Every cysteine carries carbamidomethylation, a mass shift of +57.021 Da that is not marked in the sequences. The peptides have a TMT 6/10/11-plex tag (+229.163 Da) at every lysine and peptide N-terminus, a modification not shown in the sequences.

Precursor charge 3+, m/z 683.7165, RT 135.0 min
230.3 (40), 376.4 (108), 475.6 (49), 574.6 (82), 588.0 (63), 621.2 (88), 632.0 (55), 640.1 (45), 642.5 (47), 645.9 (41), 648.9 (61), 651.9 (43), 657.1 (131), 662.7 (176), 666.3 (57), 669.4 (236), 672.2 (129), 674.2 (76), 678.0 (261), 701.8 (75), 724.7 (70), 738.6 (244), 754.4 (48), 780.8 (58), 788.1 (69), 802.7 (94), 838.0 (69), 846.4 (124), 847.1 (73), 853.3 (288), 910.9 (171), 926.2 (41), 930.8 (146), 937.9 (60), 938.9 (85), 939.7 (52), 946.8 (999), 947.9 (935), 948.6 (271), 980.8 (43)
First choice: DTSYLFITGPEVVK with a sodium ion in place of a proton (+21.982 Da) (unlocalised)
ID confidence: high
Protein match: Propionyl-CoA carboxylase beta chain, mitochondrial (Pccb, Q99MN9)
Protein positions: 221-234
Organism: Mus musculus
Precursor neutral mass: 2048.128 Da
Peaks accounted for:
853.3 → y13 2+
738.6 → b11 2+
662.7 → b10 2+
376.4 → y1
802.7 → y12 2+
621.2 → y9 2+
574.6 → y3
788.1 → b12 2+
980.8 → y7

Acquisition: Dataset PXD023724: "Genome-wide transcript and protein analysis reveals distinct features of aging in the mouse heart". The sample was taken from Mus musculus. Experimental condition: strain: Diversity Outbred; material: heart; mixed in run: 10 mice of ages 6, 12 and 18 months, both sexes. Proteolysis was carried out with trypsin. The fragmentation method was CID, and the measurements were made on Orbitrap Fusion. MS2 resolution: low (0.5 m/z tolerance).